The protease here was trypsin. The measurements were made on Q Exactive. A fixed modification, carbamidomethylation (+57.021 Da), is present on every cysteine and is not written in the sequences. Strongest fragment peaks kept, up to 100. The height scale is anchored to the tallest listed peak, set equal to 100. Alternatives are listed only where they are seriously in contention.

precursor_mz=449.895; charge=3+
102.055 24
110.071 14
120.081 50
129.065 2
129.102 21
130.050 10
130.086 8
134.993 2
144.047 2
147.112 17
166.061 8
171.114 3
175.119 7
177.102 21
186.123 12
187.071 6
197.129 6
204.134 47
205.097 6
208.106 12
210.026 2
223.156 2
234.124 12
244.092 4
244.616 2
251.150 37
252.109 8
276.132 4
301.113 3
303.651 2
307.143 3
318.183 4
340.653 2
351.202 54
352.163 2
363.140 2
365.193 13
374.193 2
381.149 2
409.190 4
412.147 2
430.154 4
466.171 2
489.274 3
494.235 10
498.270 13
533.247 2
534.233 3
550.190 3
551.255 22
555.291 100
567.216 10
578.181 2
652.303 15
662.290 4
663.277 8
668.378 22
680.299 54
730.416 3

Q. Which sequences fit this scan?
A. IHNEGEIGFFGK - 0.99

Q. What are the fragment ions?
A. 102.055 is imm E; 110.071 is imm H; 120.081 is imm F; 129.102 is y1-18; 130.086 is y1-17; 147.112 is y1; 171.114 is internal-IG; 177.102 is internal-GF-28; 186.123 is y2-18; 187.071 is internal-EG; 204.134 is y2; 205.097 is internal-GF; 223.156 is a2; 244.092 is internal-NE; 251.150 is b2; 252.109 is internal-HN; 276.132 is b5(2+); 301.113 is internal-NEG; 318.183 is internal-IGF; 340.653 is b6(2+); 351.202 is y3; 352.163 is internal-GFF; 363.140 is internal-HNE-18; 365.193 is b3; 381.149 is internal-HNE; 430.154 is internal-NEGE; 494.235 is b4; 498.270 is y4; 533.247 is b5-18; 534.233 is b5-17; 551.255 is b5; 555.291 is y5; 652.303 is a6; 662.290 is b6-18; 663.277 is b6-17; 668.378 is y6; 680.299 is b6

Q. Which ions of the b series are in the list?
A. b2, b3, b4, b5 and b6.

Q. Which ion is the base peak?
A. m/z 555.291, ion y5, the last 5 residues (GFFGK), charge 1+.

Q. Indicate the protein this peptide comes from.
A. Cytochrome c oxidase subunit 1 (RAM_39710, A0A9R0UCY6), residues 551 to 562.